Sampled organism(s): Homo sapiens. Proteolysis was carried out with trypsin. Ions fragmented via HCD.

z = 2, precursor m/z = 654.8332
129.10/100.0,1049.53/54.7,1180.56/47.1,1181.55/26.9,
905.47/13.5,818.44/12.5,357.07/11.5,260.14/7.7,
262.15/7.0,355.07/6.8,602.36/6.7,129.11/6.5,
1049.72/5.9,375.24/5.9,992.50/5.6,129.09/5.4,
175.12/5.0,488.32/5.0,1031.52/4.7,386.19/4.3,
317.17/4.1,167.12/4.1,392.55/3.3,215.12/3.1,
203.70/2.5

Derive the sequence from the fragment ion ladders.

For the precursor at m/z 654.8332 in charge state 2+, the neutral mass is 1307.652 Da.

y ladder from the C-terminus, baseline water + proton = 19.018:
y1 175.12: +156.10 = R
y2 262.15: +87.03 = S
y3 375.24: +113.09 = L/I
y4 488.32: +113.08 = L/I
y5 602.36: +114.04 = N
y7 818.44: +216.08 = a gap, perhaps D + T, or E + S
y8 905.47: +87.03 = S
y9 992.50: +87.03 = S
y10 1049.53: +57.03 = G
y11 1180.56: +131.03 = M
Difference between MH+ and the last y ion: 128.10 = K

The b ions, taken from the N-terminus, build up from a proton (1.007):
b2 260.14: +259.13 = a gap, perhaps K + M
b3 317.17: +57.03 = G

So far the sequence reads KMGSS[216.08 Da]NLLSR, with masses in place of the unread parts. Leu and Ile weigh the same, so both are written L.

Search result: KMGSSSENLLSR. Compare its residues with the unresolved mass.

SE weighs 216.075, for the gap of 216.08.
Total: 1307.650 Da calculated, 1307.652 Da from the precursor.

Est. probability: 0.99
Fragment annotation:
175.12,y(1)
262.15,y(2)
375.24,y(3)
488.32,y(4)
602.36,y(5)
818.44,y(7)
905.47,y(8)
992.50,y(9)
1049.53,y(10)
1180.56,y(11)
260.14,b(2)
317.17,b(3)
1031.52,y(10)-H2O
386.19,b(4)-H2O